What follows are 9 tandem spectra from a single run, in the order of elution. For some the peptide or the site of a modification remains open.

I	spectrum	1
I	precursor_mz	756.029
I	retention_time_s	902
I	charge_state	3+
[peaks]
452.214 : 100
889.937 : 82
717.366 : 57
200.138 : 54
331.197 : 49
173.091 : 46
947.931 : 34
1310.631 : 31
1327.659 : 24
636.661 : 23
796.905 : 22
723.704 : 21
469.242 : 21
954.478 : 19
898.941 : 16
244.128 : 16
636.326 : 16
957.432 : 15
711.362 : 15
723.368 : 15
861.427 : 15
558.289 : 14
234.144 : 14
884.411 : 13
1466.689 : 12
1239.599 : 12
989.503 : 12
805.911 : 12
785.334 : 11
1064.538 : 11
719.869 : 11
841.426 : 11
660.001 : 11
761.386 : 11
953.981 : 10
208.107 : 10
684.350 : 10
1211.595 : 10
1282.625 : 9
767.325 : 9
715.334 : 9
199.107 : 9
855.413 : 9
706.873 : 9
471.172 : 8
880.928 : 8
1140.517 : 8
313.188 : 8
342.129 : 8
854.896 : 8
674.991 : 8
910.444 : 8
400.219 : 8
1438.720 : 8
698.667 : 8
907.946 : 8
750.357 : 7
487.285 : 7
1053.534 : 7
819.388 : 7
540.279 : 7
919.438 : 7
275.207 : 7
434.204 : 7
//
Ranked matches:
1) TAAKGEATAERPGEAAVASS(+79.97)PSK [0.95]
Annotated peaks: 331.197: y3, 173.091: b2, 947.931: y19++, 796.905: b17-H2O++, 723.704: parent-H3PO4+++ isotope, 898.941: y19-H3PO4++, 244.128: b3, 723.368: parent-H3PO4+++, 558.289: b6, 234.144: y2, 805.911: b17++, 719.869: y15-H3PO4++, 841.426: b18++, 684.350: y14-H3PO4++, 313.188: y3-H2O, 854.896: y17++, 674.991: y20+++, 400.219: y4-H3PO4, 1438.720: y15-H3PO4, 698.667: y21+++, 750.357: parent-NH3+++, 819.388: y16++, 540.279: b6-H2O

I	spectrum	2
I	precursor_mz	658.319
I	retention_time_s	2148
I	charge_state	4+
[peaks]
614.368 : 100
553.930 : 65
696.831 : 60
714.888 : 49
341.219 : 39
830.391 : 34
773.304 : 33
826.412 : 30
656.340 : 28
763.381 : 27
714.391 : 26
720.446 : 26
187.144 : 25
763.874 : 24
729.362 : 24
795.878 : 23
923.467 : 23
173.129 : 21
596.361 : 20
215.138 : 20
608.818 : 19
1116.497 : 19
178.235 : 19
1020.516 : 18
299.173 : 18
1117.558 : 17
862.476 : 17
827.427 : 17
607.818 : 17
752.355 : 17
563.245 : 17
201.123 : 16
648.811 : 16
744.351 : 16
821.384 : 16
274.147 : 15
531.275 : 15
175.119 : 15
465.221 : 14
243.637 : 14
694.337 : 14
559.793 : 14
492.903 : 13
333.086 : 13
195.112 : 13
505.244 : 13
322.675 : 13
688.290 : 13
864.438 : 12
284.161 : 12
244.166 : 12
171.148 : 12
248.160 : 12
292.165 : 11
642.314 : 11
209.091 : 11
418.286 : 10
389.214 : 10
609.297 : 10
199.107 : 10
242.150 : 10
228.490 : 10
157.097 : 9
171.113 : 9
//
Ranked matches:
1) ARSSY(+79.97)GAPPSAPPPPPPPPPQGGSQR [0.70]
2) ARSS(+79.97)YGAPPSAPPPPPPPPPQGGSQR [0.10]
3) ARS(+79.97)SYGAPPSAPPPPPPPPPQGGSQR [0.05]
Annotated peaks, assuming the first: 773.304: b7, 826.412: y8, 656.340: y13++, 729.362: y7, 923.467: y9, 1020.516: y10, 1117.558: y11, 607.818: y12++, 563.245: b11++, 175.119: y1

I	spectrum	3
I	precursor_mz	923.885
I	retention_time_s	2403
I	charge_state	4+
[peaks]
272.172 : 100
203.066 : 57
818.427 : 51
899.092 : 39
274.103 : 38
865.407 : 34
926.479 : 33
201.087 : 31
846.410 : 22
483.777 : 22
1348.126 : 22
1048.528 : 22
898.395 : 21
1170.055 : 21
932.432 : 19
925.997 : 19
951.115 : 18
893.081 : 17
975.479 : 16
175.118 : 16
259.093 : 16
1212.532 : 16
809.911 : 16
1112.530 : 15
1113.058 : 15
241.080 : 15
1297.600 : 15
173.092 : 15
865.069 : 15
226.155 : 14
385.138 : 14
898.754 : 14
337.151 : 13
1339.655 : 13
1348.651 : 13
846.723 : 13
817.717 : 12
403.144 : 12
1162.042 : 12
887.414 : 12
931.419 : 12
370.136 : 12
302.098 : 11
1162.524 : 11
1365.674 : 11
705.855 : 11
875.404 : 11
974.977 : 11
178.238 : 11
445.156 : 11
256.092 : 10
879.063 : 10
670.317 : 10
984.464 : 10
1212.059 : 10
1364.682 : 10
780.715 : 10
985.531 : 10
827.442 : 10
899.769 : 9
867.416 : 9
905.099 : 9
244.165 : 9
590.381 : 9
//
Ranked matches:
1) SDAEEDGVTGS(+79.97)QDEEDSKPKAEEDEILNRS(+79.97)PR [0.50]
2) SDAEEDGVT(+79.97)GSQDEEDSKPKAEEDEILNRS(+79.97)PR [0.40]
Annotated peaks, assuming the first: 272.172: y2, 203.066: b2, 818.427: y14-H3PO4++, 274.103: b3, 483.777: y8-H3PO4++, 1170.055: y20-H3PO4++, 925.997: y16-H3PO4++, 975.479: y16++ isotope, 175.118: y1, 385.138: b4-H2O, 1339.655: y11-H3PO4, 403.144: b4, 302.098: int. EDG, 1162.524: y9-NH3, 705.855: y12-H3PO4++, 974.977: y16++, 445.156: int. DAEE, 256.092: b3-H2O, 867.416: y14++

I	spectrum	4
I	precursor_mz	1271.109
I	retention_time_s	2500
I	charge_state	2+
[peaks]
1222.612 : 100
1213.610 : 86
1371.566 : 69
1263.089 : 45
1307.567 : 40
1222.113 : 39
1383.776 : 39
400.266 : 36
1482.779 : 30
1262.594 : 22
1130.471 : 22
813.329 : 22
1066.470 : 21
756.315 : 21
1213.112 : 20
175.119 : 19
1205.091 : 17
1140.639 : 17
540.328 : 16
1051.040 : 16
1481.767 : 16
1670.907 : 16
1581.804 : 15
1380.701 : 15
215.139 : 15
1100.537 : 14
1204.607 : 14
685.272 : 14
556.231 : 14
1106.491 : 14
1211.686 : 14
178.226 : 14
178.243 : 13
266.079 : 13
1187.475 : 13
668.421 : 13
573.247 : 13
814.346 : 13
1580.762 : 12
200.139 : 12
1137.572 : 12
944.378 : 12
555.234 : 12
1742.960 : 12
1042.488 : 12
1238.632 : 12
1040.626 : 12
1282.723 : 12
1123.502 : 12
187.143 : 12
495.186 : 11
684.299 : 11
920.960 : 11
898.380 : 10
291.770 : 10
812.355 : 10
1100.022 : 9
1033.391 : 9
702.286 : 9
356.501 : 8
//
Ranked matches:
1) QVDTEEAGMVTAATASNVKAS(+79.97)PKR [0.99]
Annotated peaks: 1222.612: parent-H3PO4++ isotope, 1263.089: parent-NH3++ isotope, 1222.113: parent-H3PO4++, 1383.776: y14-H3PO4, 400.266: y3, 1262.594: parent-NH3++, 813.329: b8-NH3, 756.315: b7-NH3, 175.119: y1, 1140.639: y11-H3PO4, 540.328: y5-H3PO4, 1051.040: y21-H3PO4++, 1481.767: y14, 1670.907: y17-H3PO4, 1380.701: y13, 685.272: b6-NH3, 556.231: b5-NH3, 1211.686: y12-H3PO4, 668.421: y6-H3PO4, 573.247: b5, 200.139: a2, 1137.572: y10, 944.378: b9-NH3, 555.234: b5-H2O, 1238.632: y11, 1282.723: y13-H3PO4, 812.355: b8-H2O, 1100.022: y21++, 702.286: b6

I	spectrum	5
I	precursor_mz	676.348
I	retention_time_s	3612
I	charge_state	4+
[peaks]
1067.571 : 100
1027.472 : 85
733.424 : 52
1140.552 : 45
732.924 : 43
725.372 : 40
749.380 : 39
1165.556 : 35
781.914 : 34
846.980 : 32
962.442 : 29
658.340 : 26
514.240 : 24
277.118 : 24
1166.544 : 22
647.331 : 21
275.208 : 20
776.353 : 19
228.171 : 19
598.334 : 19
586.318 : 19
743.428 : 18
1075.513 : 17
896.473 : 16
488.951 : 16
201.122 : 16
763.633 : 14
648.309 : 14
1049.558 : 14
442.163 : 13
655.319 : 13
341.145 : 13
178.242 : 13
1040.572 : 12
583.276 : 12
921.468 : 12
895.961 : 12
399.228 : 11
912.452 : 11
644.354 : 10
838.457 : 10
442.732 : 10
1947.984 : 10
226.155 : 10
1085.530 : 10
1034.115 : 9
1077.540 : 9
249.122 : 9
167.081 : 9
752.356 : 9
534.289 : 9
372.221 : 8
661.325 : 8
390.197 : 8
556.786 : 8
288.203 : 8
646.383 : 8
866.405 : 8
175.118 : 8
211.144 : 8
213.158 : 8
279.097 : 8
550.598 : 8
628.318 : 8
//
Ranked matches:
1) VKETQYYDILGVKPSAS(+79.97)PEEIKK [0.90]
2) VKETQYYDILGVKPS(+79.97)ASPEEIKK [0.10]
Annotated peaks, assuming the first: 1067.571: y10-H3PO4, 1027.472: b8, 733.424: y14-H3PO4++ isotope, 1140.552: b9, 732.924: y14-H3PO4++, 725.372: y13++, 749.380: b6, 1165.556: y10, 781.914: y14++, 846.980: y16-H3PO4++, 514.240: b8++, 647.331: y11++, 275.208: y2, 228.171: b2, 598.334: y11-H3PO4++, 586.318: b5, 743.428: y6, 442.163: int. YYD, 583.276: y10++, 895.961: y16++, 399.228: int. DILG, 912.452: b7, 838.457: y15++, 226.155: int. KP, 534.289: y10-H3PO4++, 372.221: y6++, 646.383: y5, 211.144: b2-NH3, 279.097: int. YD

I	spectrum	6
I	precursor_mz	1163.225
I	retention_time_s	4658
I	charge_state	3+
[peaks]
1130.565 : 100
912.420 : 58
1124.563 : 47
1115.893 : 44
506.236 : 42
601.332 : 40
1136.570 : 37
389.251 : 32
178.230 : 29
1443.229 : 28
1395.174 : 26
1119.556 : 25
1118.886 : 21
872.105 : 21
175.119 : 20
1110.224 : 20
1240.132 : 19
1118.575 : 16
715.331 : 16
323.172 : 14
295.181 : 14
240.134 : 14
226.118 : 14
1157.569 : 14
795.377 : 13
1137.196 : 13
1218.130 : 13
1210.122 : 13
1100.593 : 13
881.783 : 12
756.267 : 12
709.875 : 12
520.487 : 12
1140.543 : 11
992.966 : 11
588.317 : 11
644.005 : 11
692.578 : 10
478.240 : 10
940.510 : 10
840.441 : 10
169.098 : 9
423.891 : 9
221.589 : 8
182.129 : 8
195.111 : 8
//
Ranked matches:
1) (+42.01)-SYGRPPPDVEGMTSLKVDNLTYRTS(+79.97)PDTLR [0.75]
2) (+42.01)-SYGRPPPDVEGMTSLKVDNLT(+79.97)YRTSPDTLR [0.05]
3) (+42.01)-SYGRPPPDVEGMTSLKVDNLTYRT(+79.97)SPDTLR [0.05]
Annotated peaks, assuming the first: 1130.565: parent-H3PO4+++, 912.420: b8, 506.236: b4, 601.332: y5, 389.251: y3, 1395.174: b25-H3PO4++, 175.119: y1, 715.331: b13++, 709.875: y12-H3PO4++, 1140.543: b10, 478.240: a4

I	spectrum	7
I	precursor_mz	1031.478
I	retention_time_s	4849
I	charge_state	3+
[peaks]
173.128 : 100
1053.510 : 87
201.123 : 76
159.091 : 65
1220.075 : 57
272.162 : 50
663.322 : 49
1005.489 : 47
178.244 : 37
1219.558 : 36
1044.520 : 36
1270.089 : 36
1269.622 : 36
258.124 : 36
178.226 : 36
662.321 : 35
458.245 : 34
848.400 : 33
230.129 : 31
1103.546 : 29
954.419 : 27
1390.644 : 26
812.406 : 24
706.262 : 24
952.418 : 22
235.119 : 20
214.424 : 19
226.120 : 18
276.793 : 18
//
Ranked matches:
1) TVAWVSNMPHLS(+79.97)ADIESAHIEREEYK [0.50]
2) TVAWVSNMPHLSADIES(+79.97)AHIEREEYK [0.40]
Annotated peaks, assuming the first: 173.128: a2, 1053.510: y18-H3PO4++, 201.123: b2, 159.091: imm W, 272.162: b3, 1219.558: y21-H3PO4++, 258.124: int. AW, 458.245: b4, 230.129: int. AW-CO, 1103.546: y8, 1390.644: y11, 235.119: int. PH

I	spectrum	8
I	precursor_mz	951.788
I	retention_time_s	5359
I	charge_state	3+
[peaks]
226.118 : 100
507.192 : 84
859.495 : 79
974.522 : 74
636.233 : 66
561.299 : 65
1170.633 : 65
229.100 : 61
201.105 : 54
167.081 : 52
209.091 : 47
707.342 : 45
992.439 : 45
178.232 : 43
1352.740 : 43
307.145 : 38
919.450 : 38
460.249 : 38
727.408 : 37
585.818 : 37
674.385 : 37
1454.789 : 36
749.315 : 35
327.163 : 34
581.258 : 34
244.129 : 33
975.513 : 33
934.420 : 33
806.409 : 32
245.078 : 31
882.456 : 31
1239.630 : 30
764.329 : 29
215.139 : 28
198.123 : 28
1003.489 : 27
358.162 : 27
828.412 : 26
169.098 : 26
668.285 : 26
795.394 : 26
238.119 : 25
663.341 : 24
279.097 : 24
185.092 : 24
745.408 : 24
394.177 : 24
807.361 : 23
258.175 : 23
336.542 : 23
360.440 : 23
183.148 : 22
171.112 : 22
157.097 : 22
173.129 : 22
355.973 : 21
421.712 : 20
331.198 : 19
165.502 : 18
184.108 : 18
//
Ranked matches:
1) DKPMYDEIFYTLS(+79.97)PVDGKITGANAK [0.80]
2) DKPMYDEIFYT(+79.97)LSPVDGKITGANAK [0.05]
Annotated peaks, assuming the first: 226.118: b2-H2O, 507.192: int. PMYD, 859.495: y9, 974.522: y10, 636.233: int. PMYDE, 561.299: y6, 1170.633: y12, 992.439: b8, 1352.740: y14-H3PO4, 460.249: y5, 727.408: y15-H3PO4++, 585.818: y12++, 674.385: y7, 749.315: int. PMYDEI, 244.129: b2, 882.456: y17-H3PO4++

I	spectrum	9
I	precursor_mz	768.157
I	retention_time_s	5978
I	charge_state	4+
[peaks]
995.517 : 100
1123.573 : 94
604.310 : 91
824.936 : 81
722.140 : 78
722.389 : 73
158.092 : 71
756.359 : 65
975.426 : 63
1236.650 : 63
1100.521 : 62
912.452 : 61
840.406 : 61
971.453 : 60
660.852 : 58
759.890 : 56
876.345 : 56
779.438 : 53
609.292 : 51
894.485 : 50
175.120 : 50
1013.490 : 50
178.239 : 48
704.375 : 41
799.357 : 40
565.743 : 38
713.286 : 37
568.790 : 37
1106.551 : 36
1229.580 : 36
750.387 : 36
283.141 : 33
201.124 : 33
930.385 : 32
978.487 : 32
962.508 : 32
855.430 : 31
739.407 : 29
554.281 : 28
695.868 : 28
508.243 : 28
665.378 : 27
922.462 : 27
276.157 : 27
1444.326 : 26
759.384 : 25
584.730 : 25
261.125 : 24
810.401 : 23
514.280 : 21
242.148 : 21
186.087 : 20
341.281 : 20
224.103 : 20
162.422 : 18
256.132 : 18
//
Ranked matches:
1) NAPPSFAVAVTHEAISQLLQTDLSEFKR [0.90]
Annotated peaks: 995.517: y8, 1123.573: y9, 158.092: a2, 1236.650: y10, 779.438: y6, 894.485: y7, 175.120: y1, 1106.551: y9-NH3, 283.141: b3, 978.487: y8-NH3, 855.430: b9, 739.407: y12++, 242.148: int. AVA, 186.087: b2

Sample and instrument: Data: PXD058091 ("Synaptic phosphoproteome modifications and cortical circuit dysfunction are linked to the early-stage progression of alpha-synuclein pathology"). Taxon: Mus musculus. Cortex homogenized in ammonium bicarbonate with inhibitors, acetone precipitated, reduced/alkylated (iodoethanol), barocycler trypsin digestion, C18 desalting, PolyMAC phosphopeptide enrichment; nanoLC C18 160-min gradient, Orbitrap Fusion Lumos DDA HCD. Sample details: strain: C57; material: sensorimotor cortex homogenate; treatment: alpha-synuclein preformed fibrils; time: 3 months post-injection; extract: phosphopeptide enrichment (PolyMAC). The protease used was trypsin. Instrument = Orbitrap Fusion Lumos; fragmentation = HCD.